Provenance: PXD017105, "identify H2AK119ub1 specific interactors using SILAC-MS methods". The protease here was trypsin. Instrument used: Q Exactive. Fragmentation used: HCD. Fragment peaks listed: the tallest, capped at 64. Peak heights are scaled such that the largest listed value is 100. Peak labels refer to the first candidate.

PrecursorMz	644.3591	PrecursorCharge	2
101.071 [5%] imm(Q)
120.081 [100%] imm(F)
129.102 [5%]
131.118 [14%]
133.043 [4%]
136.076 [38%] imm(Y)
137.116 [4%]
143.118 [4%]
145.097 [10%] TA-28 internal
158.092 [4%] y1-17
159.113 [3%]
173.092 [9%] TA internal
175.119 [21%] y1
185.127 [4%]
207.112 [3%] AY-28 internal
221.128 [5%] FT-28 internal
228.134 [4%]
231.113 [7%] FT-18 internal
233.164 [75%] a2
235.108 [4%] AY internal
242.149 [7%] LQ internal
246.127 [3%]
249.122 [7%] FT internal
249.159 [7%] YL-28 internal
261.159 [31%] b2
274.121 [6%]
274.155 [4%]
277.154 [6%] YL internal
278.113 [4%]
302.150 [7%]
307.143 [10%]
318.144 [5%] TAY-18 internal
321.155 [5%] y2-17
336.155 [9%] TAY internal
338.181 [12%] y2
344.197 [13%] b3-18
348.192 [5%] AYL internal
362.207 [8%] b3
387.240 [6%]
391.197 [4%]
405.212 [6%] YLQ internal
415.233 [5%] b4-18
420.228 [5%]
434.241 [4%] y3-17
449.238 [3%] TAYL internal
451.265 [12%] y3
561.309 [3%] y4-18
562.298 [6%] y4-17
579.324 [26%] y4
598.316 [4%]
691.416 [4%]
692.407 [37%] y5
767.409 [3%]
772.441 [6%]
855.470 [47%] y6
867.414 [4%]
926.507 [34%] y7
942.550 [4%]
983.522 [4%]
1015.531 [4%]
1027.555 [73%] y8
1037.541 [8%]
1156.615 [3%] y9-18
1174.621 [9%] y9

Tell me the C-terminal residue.
Arginine, i.e. R.

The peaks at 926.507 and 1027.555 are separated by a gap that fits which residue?
gap=101.048; residue=threonine (T); residue mass=101.048

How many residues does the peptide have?
A total of 10 residues.

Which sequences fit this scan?
#1 LFTAYLQLYR (prob. 99%)

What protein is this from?
DNA-directed RNA polymerase I subunit RPA1 (POLR1A, O95602), residues 784 to 793.

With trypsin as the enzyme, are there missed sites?
The peptide contains none.